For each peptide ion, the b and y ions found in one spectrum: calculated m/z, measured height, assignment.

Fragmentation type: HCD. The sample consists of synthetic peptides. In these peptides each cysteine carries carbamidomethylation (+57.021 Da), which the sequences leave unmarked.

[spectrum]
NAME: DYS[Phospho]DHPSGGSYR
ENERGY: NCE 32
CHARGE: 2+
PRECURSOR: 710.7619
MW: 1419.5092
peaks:
m/z 175.119 I 400 y1
m/z 279.098 I 200 b2
m/z 362.175 I 300 y7++
m/z 430.704 I 1100 y8++
m/z 482.236 I 200 y4
m/z 488.218 I 500 y9++
m/z 539.257 I 500 y5
m/z 571.717 I 100 y10++
m/z 626.289 I 900 y6
m/z 698.182 I 200 b5
m/z 723.342 I 10000 y7
m/z 860.401 I 1000 y8
m/z 975.428 I 500 y9

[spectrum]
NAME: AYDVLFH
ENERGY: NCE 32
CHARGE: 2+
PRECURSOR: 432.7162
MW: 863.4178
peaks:
m/z 156.077 I 10000 y1
m/z 235.108 I 1200 b2
m/z 303.145 I 5698 y2
m/z 350.135 I 1000 b3
m/z 416.229 I 1801 y3
m/z 515.298 I 1100 y4
m/z 630.325 I 3000 y5
m/z 793.388 I 400 y6

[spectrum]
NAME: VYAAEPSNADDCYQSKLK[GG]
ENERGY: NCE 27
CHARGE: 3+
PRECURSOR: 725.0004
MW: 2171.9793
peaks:
m/z 261.156 I 2200 y1
m/z 263.139 I 3601 b2
m/z 334.176 I 2100 b3
m/z 374.240 I 1400 y2
m/z 405.213 I 600 b4
m/z 440.748 I 100 y6++
m/z 502.335 I 800 y3
m/z 520.763 I 200 y7++
m/z 534.256 I 900 b5
m/z 589.367 I 2200 y4
m/z 671.309 I 100 y10++
m/z 717.425 I 1300 y5
m/z 728.330 I 200 y11++
m/z 771.846 I 300 y12++
m/z 820.373 I 10000 y13++
m/z 880.489 I 1100 y6
m/z 884.894 I 800 y14++
m/z 903.421 I 200 b9
m/z 920.413 I 800 y15++
m/z 955.931 I 2400 y16++
m/z 956.923 I 1200 b17++
m/z 1037.463 I 600 y17++
m/z 1040.519 I 700 y7
m/z 1133.475 I 100 b11
m/z 1155.546 I 500 y8
m/z 1270.573 I 800 y9
m/z 1293.505 I 200 b12
m/z 1341.610 I 400 y10
m/z 1455.653 I 200 y11
m/z 1639.738 I 300 y13

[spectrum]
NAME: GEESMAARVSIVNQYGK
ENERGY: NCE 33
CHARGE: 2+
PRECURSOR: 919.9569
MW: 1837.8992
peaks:
m/z 147.113 I 3333 y1
m/z 187.071 I 2380 b2
m/z 204.134 I 10000 y2
m/z 316.114 I 476 b3
m/z 367.198 I 10000 y3
m/z 403.146 I 952 b4
m/z 495.256 I 2380 y4
m/z 609.299 I 5713 y5
m/z 708.367 I 2380 y6
m/z 736.862 I 952 b14++
m/z 762.404 I 952 y14++
m/z 826.925 I 1428 y15++
m/z 832.362 I 2380 b8
m/z 908.484 I 952 y8
m/z 931.430 I 1428 b9
m/z 1018.462 I 1904 b10
m/z 1131.546 I 4761 b11
m/z 1230.615 I 6665 b12
m/z 1305.727 I 952 y12
m/z 1344.658 I 3809 b13
m/z 1472.716 I 1904 b14

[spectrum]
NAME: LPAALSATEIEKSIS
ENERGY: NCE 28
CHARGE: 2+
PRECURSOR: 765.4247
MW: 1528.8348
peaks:
m/z 106.050 I 133 y1
m/z 211.144 I 3333 b2
m/z 219.134 I 1200 y2
m/z 282.181 I 3201 b3
m/z 306.166 I 533 y3
m/z 353.218 I 10000 b4
m/z 434.261 I 3201 y4
m/z 466.302 I 4800 b5
m/z 553.334 I 1466 b6
m/z 563.304 I 2134 y5
m/z 612.845 I 933 b12++
m/z 624.372 I 1333 b7
m/z 656.361 I 9731 b13++
m/z 660.356 I 267 y13++
m/z 676.388 I 1600 y6
m/z 708.883 I 6401 y14++
m/z 712.903 I 3201 b14++
m/z 725.419 I 667 b8
m/z 805.430 I 1067 y7
m/z 854.462 I 2666 b9
m/z 906.478 I 2267 y8
m/z 967.546 I 1733 b10
m/z 977.515 I 2000 y9
m/z 1064.547 I 5469 y10
m/z 1096.589 I 2534 b11
m/z 1177.631 I 2134 y11
m/z 1224.683 I 667 b12
m/z 1248.668 I 1466 y12
m/z 1311.715 I 1333 b13
m/z 1319.705 I 1866 y13
m/z 1416.758 I 400 y14

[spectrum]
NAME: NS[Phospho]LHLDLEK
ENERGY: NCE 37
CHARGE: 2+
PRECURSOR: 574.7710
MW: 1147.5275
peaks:
m/z 147.113 I 10000 y1
m/z 276.155 I 3101 y2
m/z 282.049 I 700 b2
m/z 377.708 I 3899 y6++
m/z 389.239 I 4099 y3
m/z 504.266 I 4700 y4
m/z 532.192 I 200 b4
m/z 617.350 I 7002 y5
m/z 754.409 I 8999 y6
m/z 760.303 I 200 b6
m/z 867.493 I 600 y7

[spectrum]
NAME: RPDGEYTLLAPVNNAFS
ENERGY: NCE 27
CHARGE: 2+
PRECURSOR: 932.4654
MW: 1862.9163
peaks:
m/z 253.118 I 600 y2
m/z 254.161 I 300 b2
m/z 369.188 I 500 b3
m/z 426.210 I 100 b4
m/z 466.727 I 100 b8++
m/z 523.269 I 300 b9++
m/z 552.241 I 300 y5
m/z 555.252 I 200 b5
m/z 558.788 I 500 b10++
m/z 607.314 I 200 b11++
m/z 656.848 I 100 b12++
m/z 713.870 I 200 b13++
m/z 718.315 I 200 b6
m/z 748.362 I 4500 y7
m/z 770.891 I 1801 b14++
m/z 806.410 I 4199 b15++
m/z 819.400 I 1801 y8
m/z 879.944 I 400 b16++
m/z 932.484 I 7002 y9
m/z 1045.531 I 3601 b9
m/z 1116.568 I 10000 b10
m/z 1312.690 I 1100 b12
m/z 1426.733 I 400 b13
m/z 1540.775 I 100 b14
m/z 1611.812 I 200 b15

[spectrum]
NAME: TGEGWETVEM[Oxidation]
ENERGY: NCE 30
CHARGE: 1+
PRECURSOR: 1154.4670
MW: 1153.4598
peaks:
m/z 159.076 I 1235 b2
m/z 166.053 I 4443 y1
m/z 288.119 I 2346 b3
m/z 295.096 I 10000 y2
m/z 345.140 I 4939 b4
m/z 394.164 I 3086 y3
m/z 495.212 I 5801 y4
m/z 531.220 I 8022 b5
m/z 624.255 I 4075 y5
m/z 660.262 I 9629 b6
m/z 761.310 I 4197 b7
m/z 860.378 I 3579 b8
m/z 989.421 I 1482 b9

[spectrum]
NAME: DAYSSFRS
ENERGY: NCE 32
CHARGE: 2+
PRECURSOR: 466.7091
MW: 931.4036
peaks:
m/z 106.050 I 100 y1
m/z 187.071 I 1500 b2
m/z 262.151 I 300 y2
m/z 350.135 I 300 b3
m/z 409.219 I 900 y3
m/z 496.251 I 3799 y4
m/z 583.283 I 10000 y5
m/z 746.347 I 5098 y6
m/z 827.368 I 200 b7

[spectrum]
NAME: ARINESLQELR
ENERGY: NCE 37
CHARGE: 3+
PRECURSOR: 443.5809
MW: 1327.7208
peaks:
m/z 175.119 I 5200 y1
m/z 228.146 I 1700 b2
m/z 288.203 I 7100 y2
m/z 292.661 I 400 b5++
m/z 341.230 I 700 b3
m/z 417.246 I 4199 y3
m/z 455.272 I 4800 b4
m/z 545.304 I 10000 y4
m/z 584.315 I 6401 b5
m/z 658.388 I 3000 y5
m/z 671.347 I 4600 b6
m/z 745.420 I 900 y6
m/z 784.431 I 500 b7

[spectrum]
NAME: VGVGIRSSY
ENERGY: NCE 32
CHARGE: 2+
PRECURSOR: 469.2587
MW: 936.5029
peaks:
m/z 157.097 I 2300 b2
m/z 182.081 I 700 y1
m/z 256.166 I 200 b3
m/z 269.113 I 100 y2
m/z 313.187 I 100 b4
m/z 391.214 I 300 y7++
m/z 512.246 I 1000 y4
m/z 582.372 I 100 b6
m/z 625.330 I 1100 y5
m/z 682.352 I 10000 y6
m/z 756.436 I 200 b8
m/z 781.420 I 2400 y7
m/z 838.442 I 7700 y8

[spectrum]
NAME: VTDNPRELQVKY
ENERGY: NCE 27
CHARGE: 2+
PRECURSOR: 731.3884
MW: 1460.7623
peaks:
m/z 182.081 I 300 y1
m/z 201.123 I 800 b2
m/z 310.176 I 4500 y2
m/z 316.150 I 200 b3
m/z 409.245 I 1200 y3
m/z 430.193 I 500 b4
m/z 463.241 I 200 b8++
m/z 527.270 I 2300 b9++
m/z 537.303 I 300 y4
m/z 573.817 I 1700 y9++
m/z 576.804 I 800 b10++
m/z 631.330 I 600 y10++
m/z 640.852 I 1100 b11++
m/z 681.854 I 1200 y11++
m/z 683.347 I 200 b6
m/z 812.390 I 500 b7
m/z 925.474 I 1500 b8
m/z 1032.584 I 800 y8
m/z 1053.532 I 6299 b9
m/z 1146.627 I 200 y9
m/z 1152.601 I 10000 b10
m/z 1261.654 I 600 y10
m/z 1280.696 I 200 b11
m/z 1362.701 I 200 y11